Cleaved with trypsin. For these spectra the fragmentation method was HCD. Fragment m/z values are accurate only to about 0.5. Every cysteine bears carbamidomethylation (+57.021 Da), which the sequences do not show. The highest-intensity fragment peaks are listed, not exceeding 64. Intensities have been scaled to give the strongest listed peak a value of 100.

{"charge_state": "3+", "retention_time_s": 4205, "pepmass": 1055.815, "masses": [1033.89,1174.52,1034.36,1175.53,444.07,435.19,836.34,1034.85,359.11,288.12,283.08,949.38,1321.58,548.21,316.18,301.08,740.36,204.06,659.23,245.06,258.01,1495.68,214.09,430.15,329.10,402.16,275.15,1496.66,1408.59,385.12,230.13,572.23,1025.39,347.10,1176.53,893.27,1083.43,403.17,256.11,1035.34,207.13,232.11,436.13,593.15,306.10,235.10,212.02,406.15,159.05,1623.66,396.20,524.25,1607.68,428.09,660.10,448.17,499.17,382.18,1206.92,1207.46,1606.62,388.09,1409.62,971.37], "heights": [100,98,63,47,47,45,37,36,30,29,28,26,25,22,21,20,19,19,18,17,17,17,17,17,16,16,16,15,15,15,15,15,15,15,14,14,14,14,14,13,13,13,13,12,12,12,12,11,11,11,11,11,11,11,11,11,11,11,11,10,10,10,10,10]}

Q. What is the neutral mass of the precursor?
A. (m/z − 1.00728) × 3 = 3164.423 Da.

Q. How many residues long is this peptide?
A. 29 residues.

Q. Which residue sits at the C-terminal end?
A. That is lysine (K).

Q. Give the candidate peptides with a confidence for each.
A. {"AAASFFSASCVPCADQSSFPKLCQLCAGK": "99%"}

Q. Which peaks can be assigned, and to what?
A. y2 +GK = 204.06 | y3 +A = 275.15 | y4 +C = 435.19 | y5 +L = 548.21 | y7 +CQ = 836.34 | y8 +L = 949.38 | y10 +PK = 1174.52 | y11 +F = 1321.58 | y12 +S = 1408.59 | y13 +S = 1495.68 | y14 +Q = 1623.66 | y18^2 = 1033.89 | y19^2 +V = 1083.43 | y21^2 +SC = 1206.92 | b3 +AAA = 214.09 | b4 +S = 301.08 | b5 +F = 448.17 | y6-NH3 = 659.23 | b4-H2O = 283.08 | b5-H2O = 430.15 | y4 13C = 436.13 | y10 13C = 1175.53 | y12 13C = 1409.62 | y13 13C = 1496.66

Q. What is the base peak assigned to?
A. m/z: 1033.89 | Ion: y18^2 | Description: the last 18 residues (PCADQSSFPKLCQLCAGK), charge 2+

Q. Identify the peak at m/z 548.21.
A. m/z 548.21 = y5; the last 5 residues (LCAGK), charge 1+.

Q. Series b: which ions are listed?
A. b3, b4 and b5.